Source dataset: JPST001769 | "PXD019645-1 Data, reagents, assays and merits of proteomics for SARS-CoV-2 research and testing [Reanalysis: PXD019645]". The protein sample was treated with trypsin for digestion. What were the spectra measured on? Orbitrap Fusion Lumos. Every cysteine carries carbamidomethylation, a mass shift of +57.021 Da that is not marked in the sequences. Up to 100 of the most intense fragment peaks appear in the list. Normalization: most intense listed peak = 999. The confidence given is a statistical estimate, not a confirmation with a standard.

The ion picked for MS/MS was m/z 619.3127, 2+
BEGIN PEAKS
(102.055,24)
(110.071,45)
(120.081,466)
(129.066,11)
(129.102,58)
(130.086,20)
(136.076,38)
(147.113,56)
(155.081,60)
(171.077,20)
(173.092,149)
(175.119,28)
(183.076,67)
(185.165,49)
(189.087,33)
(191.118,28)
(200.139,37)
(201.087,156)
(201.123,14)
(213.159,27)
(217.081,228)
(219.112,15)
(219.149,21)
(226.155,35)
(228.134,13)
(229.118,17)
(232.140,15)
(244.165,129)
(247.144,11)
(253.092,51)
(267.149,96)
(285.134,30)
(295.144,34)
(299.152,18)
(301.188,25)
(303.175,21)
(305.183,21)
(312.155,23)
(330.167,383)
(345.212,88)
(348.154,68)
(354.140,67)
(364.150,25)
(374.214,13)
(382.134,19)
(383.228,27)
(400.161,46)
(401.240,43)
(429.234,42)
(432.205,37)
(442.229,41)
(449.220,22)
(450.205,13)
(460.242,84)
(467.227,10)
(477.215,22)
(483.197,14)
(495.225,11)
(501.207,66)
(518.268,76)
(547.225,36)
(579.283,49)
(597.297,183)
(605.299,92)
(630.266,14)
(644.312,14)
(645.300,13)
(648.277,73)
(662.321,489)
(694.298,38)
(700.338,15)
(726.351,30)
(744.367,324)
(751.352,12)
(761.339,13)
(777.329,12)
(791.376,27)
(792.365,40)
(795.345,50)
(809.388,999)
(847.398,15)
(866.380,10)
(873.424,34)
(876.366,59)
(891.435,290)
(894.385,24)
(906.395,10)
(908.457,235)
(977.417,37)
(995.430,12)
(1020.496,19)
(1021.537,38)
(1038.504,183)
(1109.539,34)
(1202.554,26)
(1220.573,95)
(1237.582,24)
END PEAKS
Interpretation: TDLVFGSGSAAGR
P(correct): 99%
Modifications: none
Elemental formula: C52H84N16O19
Mass error: +0.8 ppm
Backbone bonds with an ion: 10 of 12
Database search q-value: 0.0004
Precursor neutral mass: 1236.611 Da
Residues whose order the peaks leave open: T1-D2, G8-S9
Matched peaks:
y1 175.119
y2 232.140
y3 303.175
y4 374.214
y6 518.268
y7 605.299
y8 662.321
y9 809.388
y10 908.457
y11 1021.537
b2 217.081
b3 330.167
b4 429.234
y8-H2O 644.312
y8-NH3 645.300
y9-H2O 791.376
y9-NH3 792.365
y10-NH3 891.435
b3-H2O 312.155
a2 189.087
a4 401.240
int(AG) 129.066
int(LV-CO) 185.165
int(DL-CO) 201.123
int(LV) 213.159
int(VF-CO) 219.149
int(DL) 229.118
int(VF) 247.144
F immonium 120.081